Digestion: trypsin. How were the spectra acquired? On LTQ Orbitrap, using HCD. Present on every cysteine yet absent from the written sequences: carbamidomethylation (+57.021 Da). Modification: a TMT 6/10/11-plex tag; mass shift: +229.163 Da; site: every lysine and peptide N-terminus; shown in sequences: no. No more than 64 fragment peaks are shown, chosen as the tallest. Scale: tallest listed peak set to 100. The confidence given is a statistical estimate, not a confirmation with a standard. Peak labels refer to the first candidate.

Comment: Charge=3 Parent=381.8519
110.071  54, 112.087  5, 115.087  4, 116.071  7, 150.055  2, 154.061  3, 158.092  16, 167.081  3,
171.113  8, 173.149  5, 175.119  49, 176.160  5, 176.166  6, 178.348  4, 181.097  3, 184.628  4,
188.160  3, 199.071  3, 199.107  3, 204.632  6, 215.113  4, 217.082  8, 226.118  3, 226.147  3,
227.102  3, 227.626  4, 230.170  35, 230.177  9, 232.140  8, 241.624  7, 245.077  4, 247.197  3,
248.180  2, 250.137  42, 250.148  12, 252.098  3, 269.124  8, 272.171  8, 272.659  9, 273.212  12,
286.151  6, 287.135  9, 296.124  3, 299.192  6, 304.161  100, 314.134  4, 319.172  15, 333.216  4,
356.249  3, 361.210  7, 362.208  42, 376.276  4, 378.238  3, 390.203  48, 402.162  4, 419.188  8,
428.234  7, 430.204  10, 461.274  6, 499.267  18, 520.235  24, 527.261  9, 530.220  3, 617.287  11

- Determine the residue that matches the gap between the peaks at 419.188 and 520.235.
  That is a gap of 101.047, so it matches threonine (T) (residue mass 101.048).

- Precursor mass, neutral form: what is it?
  1142.534 Da, i.e. (m/z − 1.00728) × 3.

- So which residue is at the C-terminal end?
  That is arginine (R).

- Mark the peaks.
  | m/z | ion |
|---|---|
| 175.12 | y1 +R |
| 304.16 | y2 +E |
| 419.19 | y3 +D |
| 520.24 | y4 +T |
| 617.29 | y5 +P |
| 390.20 | b1 +C |
| 527.26 | b2 +H |
| 158.09 | y1-NH3 |
| 286.15 | y2-H2O |
| 287.14 | y2-NH3 |
| 402.16 | y3-NH3 |
| 362.21 | a1 |
| 499.27 | a2 |
| 171.11 | PT-CO internal |
| 181.10 | PT-H2O internal |
| 199.07 | TD-H2O internal |
| 199.11 | PT internal |
| 217.08 | TD internal |
| 245.08 | DE internal |
| 296.12 | PTD-H2O internal |
| 314.13 | PTD internal |
| 110.07 | imm H |
| 112.09 | imm R-NH3 |
| 230.17 | whole tag |

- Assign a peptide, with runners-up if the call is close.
  CHPTDER (very strong)

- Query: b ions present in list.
  b1 and b2.